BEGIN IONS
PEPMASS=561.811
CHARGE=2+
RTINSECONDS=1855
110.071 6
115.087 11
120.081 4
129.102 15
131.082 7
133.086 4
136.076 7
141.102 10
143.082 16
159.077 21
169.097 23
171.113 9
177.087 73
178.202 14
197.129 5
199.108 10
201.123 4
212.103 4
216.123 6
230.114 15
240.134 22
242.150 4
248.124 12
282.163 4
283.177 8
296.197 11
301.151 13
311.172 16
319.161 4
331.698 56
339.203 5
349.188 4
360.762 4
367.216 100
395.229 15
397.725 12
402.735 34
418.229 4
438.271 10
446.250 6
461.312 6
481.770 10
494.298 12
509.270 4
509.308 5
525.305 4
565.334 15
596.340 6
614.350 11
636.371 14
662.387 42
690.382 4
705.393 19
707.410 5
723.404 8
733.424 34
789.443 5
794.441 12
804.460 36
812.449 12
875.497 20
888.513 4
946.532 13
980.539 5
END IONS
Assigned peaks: y2 = 177.087, y3 = 248.124, y4 = 319.161, y5 = 418.229, y7 = 614.350, y9 = 812.449, y11 = 980.539, b2 = 143.082, b3 = 240.134, b4 = 311.172, b6 = 509.270, b8 = 705.393, b9 = 804.460, b10 = 875.497, b11 = 946.532, y2-H2O = 159.077, y3-H2O = 230.114, y4-H2O = 301.151, y7-H2O = 596.340, y9-H2O = 794.441, a2 = 115.087, a4 = 283.177, internal VAA = 242.150, internal PVV = 296.197, internal PTPV = 395.229, internal PVVAA = 438.271, internal PTPVV = 494.298, internal PVVAAS = 525.305, internal PTPVVA = 565.334
Interpretation: AAPAPTPVVAASA
Confidence in the match: 0.99
Chemical formula: C50H83N13O16 | Monoisotopic mass: 1121.6081 Da | Share of listed intensity explained: 46% | Backbone bonds with an ion: 8 of 12 | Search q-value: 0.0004 | Organism: Physcomitrium patens | Stretches of unproven order: P5-T6, P7-V8, S12-A13

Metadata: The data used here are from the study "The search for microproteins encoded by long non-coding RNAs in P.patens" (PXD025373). Sample from Physcomitrium patens. Sample preparation did not include digestion with a protease. Spectra were recorded on Q Exactive HF using HCD fragmentation.